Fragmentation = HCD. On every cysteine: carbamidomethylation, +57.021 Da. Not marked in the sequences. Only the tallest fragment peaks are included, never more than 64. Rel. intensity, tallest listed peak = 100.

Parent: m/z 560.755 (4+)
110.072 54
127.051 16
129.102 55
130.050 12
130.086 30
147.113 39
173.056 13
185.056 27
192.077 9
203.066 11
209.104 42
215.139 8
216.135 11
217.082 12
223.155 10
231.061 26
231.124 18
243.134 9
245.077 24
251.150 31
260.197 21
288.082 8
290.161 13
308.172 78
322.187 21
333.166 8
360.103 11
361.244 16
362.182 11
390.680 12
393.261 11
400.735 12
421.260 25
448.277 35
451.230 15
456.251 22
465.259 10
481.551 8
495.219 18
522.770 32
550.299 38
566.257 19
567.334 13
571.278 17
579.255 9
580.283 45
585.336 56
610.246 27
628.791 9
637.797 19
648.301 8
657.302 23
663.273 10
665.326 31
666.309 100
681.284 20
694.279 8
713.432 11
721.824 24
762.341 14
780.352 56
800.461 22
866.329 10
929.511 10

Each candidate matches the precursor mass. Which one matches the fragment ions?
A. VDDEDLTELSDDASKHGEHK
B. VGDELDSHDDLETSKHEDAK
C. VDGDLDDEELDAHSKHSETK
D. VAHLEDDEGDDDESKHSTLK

D, i.e. VAHLEDDEGDDDESKHSTLK.

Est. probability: 0.99
Peak identities:
m/z 666.309: y12++
m/z 308.172: b3
m/z 780.352: b7
m/z 585.336: y5
m/z 129.102: y1-H2O
m/z 110.072: imm(H)
m/z 580.283: y10++
m/z 209.104: AH internal
m/z 147.113: y1
m/z 550.299: b5
m/z 448.277: y4
m/z 522.770: y9++
m/z 665.326: b6
m/z 251.150: HL internal
m/z 130.086: y1-NH3
m/z 231.061: DD internal
m/z 421.260: b4
m/z 245.077: ED internal
m/z 721.824: y13-H2O++
m/z 657.302: y12-H2O++
m/z 800.461: y7
m/z 456.251: y8-H2O++
m/z 260.197: y2
m/z 322.187: AHL internal
m/z 637.797: y11++
m/z 495.219: HLED internal
m/z 571.278: y10-H2O++
m/z 361.244: y3
m/z 451.230: AHLE internal
m/z 762.341: b7-H2O
m/z 173.056: GD internal
m/z 290.161: b3-H2O
m/z 217.082: ES internal
m/z 390.680: b7++
m/z 400.735: y7++
m/z 203.066: DD-CO internal
m/z 393.261: a4
m/z 360.103: EDD internal
m/z 216.135: SK internal
m/z 713.432: y6
m/z 929.511: y8
m/z 465.259: y8++
m/z 223.155: HL-CO internal
m/z 628.791: y11-H2O++
m/z 243.134: LE internal
m/z 288.082: GDD internal
m/z 333.166: b6++
m/z 215.139: TL internal